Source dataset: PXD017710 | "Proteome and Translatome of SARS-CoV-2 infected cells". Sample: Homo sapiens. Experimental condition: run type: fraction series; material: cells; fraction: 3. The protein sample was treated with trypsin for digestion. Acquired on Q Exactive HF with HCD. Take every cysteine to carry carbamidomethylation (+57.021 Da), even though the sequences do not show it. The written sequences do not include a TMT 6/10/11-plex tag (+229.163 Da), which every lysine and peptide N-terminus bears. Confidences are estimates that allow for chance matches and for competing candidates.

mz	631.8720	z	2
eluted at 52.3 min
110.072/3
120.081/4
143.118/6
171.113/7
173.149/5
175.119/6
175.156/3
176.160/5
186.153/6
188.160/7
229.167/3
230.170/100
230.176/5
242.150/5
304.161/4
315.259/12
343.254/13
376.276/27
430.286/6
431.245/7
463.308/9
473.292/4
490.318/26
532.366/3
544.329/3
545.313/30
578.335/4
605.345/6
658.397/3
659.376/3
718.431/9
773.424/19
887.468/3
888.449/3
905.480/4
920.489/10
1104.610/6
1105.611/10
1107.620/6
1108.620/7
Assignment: LSDLDNK, 99%
Formula: C49[13C]8H97N11[15N]2O18
Mass error: +0.9 ppm
Matched intensity: 67%
Source protein: Dystonin (DST, Q03001)
Organism: Homo sapiens
Observed mass: 1261.729 Da
Labelled peaks:
230.170 → cleaved tag
315.259 → a1
343.254 → b1
376.276 → y1
430.286 → b2
473.292 → y2-NH3
490.318 → y2
545.313 → b3
605.345 → y3
658.397 → b4
718.431 → y4
773.424 → b5
887.468 → b6
920.489 → y6